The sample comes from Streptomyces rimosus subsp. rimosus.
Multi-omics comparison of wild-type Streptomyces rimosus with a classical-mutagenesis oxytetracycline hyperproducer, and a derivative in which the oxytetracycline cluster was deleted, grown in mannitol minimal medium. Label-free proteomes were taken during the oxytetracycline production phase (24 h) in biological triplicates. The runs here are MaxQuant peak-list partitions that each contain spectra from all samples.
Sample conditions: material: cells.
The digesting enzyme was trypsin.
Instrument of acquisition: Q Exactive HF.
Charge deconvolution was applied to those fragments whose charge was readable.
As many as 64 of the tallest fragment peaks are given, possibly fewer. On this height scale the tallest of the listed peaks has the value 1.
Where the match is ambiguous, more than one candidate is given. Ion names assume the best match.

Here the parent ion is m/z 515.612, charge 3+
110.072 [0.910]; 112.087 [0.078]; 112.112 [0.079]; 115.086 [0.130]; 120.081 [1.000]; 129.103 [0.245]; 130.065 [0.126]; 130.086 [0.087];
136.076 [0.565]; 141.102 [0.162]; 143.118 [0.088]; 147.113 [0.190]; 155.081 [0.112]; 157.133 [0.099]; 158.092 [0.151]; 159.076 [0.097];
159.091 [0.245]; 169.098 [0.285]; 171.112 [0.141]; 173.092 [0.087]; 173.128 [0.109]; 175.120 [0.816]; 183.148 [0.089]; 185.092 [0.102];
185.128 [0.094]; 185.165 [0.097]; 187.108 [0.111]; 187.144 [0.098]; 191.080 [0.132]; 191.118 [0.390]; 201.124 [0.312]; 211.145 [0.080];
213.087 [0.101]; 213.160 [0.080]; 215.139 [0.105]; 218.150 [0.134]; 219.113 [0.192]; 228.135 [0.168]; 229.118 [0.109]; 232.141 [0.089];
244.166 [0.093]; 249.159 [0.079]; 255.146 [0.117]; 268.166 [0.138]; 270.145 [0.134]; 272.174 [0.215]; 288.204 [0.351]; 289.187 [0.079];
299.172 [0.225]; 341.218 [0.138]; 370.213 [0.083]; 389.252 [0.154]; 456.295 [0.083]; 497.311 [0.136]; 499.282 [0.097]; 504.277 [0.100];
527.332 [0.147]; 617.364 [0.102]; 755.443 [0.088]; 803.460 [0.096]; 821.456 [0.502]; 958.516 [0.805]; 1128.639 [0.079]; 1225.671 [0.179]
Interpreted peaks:
| m/z | ion |
|---|---|
| 120.08 | Imm-F |
| 110.07 | Imm-H |
| 175.12 | y(1) |
| 958.52 | y(8) |
| 821.46 | y(7) |
| 191.12 | a(2) |
| 288.20 | y(2) |
| 201.12 | internal LD-CO |
| 169.10 | internal PA |
| 219.11 | b(2) |
| 1225.67 | y(11) |
| 141.10 | internal PA-CO |
| 389.25 | y(3) |
| 158.09 | y(1)-NH3 |
| 171.11 | internal AV |
| 268.17 | internal PAV |
| 270.15 | internal TPA |
| 229.12 | internal LD |
| 215.14 | internal TI |
| 617.36 | y(5) |
| 504.28 | y(4) |
| 187.14 | internal TI-CO |
| 143.12 | internal AV-CO |
| 112.09 | Imm-R-NH3 |
Peptide candidates:
* AFTPAVHGFLDTIR | very high
Theoretical neutral mass: 1543.8147 Da
Matched intensity: 58%
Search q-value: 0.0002
Protein match: SGNH hydrolase-type esterase domain-containing protein (SRIMR7_39445, A0ABY3ZDP0)
Position in protein: 252-265
Taxon: Streptomyces rimosus
Precursor neutral mass: 1543.814 Da